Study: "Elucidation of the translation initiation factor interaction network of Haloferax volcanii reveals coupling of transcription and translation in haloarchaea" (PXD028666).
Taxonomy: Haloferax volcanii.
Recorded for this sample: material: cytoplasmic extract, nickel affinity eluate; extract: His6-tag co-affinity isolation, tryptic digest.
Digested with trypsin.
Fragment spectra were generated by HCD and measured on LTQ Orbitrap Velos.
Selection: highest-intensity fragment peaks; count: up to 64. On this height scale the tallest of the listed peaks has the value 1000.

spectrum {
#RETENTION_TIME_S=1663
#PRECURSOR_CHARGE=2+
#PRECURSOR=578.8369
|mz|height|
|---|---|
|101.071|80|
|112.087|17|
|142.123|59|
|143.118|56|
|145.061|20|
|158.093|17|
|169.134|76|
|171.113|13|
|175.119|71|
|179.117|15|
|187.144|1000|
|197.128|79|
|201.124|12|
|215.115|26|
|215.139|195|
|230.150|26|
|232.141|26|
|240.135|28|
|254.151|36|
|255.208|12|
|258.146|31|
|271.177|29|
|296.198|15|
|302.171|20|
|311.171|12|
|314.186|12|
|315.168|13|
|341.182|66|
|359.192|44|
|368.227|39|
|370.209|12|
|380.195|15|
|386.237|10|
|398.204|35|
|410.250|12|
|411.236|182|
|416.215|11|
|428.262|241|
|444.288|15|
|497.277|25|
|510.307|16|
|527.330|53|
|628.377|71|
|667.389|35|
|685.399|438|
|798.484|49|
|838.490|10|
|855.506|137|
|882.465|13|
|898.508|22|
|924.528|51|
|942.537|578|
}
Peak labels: Imm-R-NH3 (112.09), internal GI-CO (143.12), internal SG (145.06), y1-NH3 (158.09), internal GI (171.11), y1 (175.12), a2 (187.14), b2-H2O (197.13), internal IS (201.12), y2-NH3 (215.12), b2 (215.14), y2 (232.14), internal ISG-H2O (240.14), internal PVG (254.15), internal ISG (258.15), internal VPV (296.20), b3 (302.17), y3-NH3 (314.19), internal SGIG (315.17), b4-H2O (341.18), b4 (359.19), y4-H2O (410.25), y4-NH3 (411.24), y4 (428.26), y5-NH3 (510.31), y5 (527.33), y6 (628.38), y7-H2O (667.39), y7 (685.40), y8 (798.48), y9 (855.51), y10-H2O (924.53), y10 (942.54)
Top hit: TISGIGTVPVGR 0.99
Modifications: none
Formula: C50H89N15O16
Matched intensity: 88%
Cleavages seen: 9 of 11
Specificity: one end was not made by the enzyme
Stretches of unproven order: T1-I2, P9-V10